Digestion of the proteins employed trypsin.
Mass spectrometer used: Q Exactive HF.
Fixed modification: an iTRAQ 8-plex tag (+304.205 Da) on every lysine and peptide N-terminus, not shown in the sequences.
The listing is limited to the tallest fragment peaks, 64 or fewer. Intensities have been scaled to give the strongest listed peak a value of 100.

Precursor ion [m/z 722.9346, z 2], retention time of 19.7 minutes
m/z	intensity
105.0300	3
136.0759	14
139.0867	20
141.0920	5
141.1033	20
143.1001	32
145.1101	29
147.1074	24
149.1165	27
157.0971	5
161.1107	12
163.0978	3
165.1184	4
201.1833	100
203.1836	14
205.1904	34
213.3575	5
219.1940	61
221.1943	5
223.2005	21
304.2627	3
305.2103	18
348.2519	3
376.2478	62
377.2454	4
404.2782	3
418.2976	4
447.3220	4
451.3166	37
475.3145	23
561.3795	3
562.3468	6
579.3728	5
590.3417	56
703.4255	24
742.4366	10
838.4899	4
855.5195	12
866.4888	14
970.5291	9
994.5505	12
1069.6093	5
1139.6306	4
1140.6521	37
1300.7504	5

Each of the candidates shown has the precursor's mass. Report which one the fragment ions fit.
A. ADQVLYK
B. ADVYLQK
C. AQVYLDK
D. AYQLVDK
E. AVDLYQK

Option E. Compare the matched b and y ions: 4 for A, 8 for B, 4 for C, 4 for D and 11 for E.

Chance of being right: 0.99
Peaks accounted for: 451.3166: y1, 579.3728: y2, 742.4366: y3, 855.5195: y4, 1069.6093: y6, 376.2478: b1, 475.3145: b2, 590.3417: b3, 703.4255: b4, 866.4888: b5, 994.5505: b6, 838.4899: y4-NH3, 348.2519: a1, 447.3220: a2, 562.3468: a3, 136.0759: imm Y, 305.2103: intact tag